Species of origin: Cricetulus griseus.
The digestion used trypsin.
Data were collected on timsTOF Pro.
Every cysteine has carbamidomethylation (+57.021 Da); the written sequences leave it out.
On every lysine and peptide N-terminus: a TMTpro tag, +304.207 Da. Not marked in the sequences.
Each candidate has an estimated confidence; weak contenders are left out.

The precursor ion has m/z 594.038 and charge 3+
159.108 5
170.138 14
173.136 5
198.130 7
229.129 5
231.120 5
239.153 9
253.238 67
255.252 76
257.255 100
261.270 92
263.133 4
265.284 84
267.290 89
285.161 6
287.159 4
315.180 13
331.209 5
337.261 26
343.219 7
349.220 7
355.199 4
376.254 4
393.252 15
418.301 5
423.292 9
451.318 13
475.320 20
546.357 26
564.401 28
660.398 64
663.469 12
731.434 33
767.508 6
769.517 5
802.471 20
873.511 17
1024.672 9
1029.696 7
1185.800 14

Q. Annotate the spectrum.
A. {"451.318": "y1 +K", "564.401": "y2 +L", "663.469": "y3 +V", "376.254": "b1 +A", "475.320": "b2 +V", "546.357": "b3 +A", "660.398": "b4 +N", "731.434": "b5 +A", "802.471": "b6 +A", "873.511": "b7 +A"}

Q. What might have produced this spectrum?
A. {"AVANAAAMLVLK": "99%"}

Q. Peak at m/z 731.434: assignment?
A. m/z: 731.434 | Ion: b5 | Description: the first 5 residues (AVANA), charge 1+

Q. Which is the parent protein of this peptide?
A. Talin-2 isoform X1 (Tln2, A0A9J7FSG3), residues 679 to 690; the same sequence is also encoded elsewhere (other genes: 2).

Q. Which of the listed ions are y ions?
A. y1, y2 and y3.

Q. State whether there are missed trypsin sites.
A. None.